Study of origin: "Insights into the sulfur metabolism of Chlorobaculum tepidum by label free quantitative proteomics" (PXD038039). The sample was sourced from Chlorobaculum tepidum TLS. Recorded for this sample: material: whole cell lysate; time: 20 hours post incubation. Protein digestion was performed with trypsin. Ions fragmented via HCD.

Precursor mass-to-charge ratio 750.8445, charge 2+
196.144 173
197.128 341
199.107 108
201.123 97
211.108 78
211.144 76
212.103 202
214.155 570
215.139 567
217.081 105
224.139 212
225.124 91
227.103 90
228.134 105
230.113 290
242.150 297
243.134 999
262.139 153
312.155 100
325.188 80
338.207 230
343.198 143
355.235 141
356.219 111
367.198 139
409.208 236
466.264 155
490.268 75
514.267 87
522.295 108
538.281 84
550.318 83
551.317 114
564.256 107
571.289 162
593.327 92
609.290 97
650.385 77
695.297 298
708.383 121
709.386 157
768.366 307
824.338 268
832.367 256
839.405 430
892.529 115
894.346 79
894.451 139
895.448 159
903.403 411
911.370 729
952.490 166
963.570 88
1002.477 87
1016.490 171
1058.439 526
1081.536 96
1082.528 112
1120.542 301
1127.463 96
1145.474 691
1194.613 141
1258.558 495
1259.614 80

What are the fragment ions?
564.256 (y5), 695.297 (y6), 824.338 (y7), 911.370 (y8), 1058.439 (y9), 1145.474 (y10), 1258.558 (y11), 243.134 (b2), 356.219 (b3), 894.346 (y8-NH3), 1127.463 (y10-H2O), 225.124 (b2-H2O), 338.207 (b3-H2O), 215.139 (a2)

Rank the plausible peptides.
LELSFSEMSGNMR
Confidence: 99%
Apparently also in the isolation window: QLLEIAGGM(ox)GFGYK, 2+, precursor 750.38. Ions: 242.150 (b2), 355.235 (b3), 367.198 (y3), 514.267 (y4), 571.289 (y5), 832.367 (y8), 903.403 (y9), 1016.490 (y10)